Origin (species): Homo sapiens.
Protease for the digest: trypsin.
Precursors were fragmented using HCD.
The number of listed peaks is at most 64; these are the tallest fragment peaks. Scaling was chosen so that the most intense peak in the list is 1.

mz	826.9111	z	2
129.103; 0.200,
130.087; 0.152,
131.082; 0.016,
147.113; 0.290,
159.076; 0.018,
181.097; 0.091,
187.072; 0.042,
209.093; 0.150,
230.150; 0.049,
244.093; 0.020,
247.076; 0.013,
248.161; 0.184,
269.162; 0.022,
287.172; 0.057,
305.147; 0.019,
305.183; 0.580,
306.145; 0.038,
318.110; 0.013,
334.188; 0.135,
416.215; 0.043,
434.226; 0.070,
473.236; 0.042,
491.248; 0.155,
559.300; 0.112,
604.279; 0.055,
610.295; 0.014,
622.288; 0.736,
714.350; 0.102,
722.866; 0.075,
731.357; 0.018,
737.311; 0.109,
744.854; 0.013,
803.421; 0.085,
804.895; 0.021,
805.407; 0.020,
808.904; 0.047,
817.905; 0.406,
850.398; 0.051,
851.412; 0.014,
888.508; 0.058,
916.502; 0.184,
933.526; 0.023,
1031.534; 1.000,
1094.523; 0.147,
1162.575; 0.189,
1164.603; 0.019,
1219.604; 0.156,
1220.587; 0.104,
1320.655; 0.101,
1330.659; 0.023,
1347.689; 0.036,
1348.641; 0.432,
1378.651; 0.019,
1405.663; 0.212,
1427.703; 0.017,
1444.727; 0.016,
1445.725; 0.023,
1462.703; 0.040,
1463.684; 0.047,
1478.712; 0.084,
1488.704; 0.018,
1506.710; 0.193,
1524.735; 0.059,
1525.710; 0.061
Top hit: [Gln->pyro-Glu]-QPPPRPFLDMGEGTK (confidence 99%)
Modifications: cyclisation to pyroglutamate on the N-terminus; Formula: C74H113N19O22S; Precursor mass error: +2.9 ppm; From protein: B-cell antigen receptor complex-associated protein alpha chain (CD79A, P11912); Residues: 127-141; Taxon: Homo sapiens; Observed mass: 1651.808 Da; Order taken from the database: Q1-P2, P4-R5, P6-F7
Peak labels: y1+ = 147.113, y2+ = 248.161, y3+ = 305.183, y4+ = 434.226, y5+ = 491.248, y6+ = 622.288, y7+ = 737.311, y8+ = 850.398, y10+ = 1094.523, y13+ = 1444.727, y13++ = 722.866, b2+ = 209.093, b3+ = 306.145, b5+ = 559.300, b7+ = 803.421, b8+ = 916.502, b9+ = 1031.534, b10+ = 1162.575, b11+ = 1219.604, b12+ = 1348.641, b13+ = 1405.663, b14+ = 1506.710, y1-H2O+ = 129.103, y1-NH3+ = 130.087, y2-H2O+ = 230.150, y3-H2O+ = 287.172, y4-H2O+ = 416.215, y5-H2O+ = 473.236, y6-H2O+ = 604.279, y12-NH3+ = 1330.659, y13-NH3+ = 1427.703, y13-NH3++ = 714.350, b14-H2O+ = 1488.704, b14-H2O++ = 744.854, a2+ = 181.097, a8+ = 888.508, a14+ = 1478.712, parent-H2O++ = 817.905, GT-CO internal = 131.082, GT internal = 159.076, GE internal = 187.072, GEG internal = 244.093, DM internal = 247.076, y13+ iso1 = 1445.725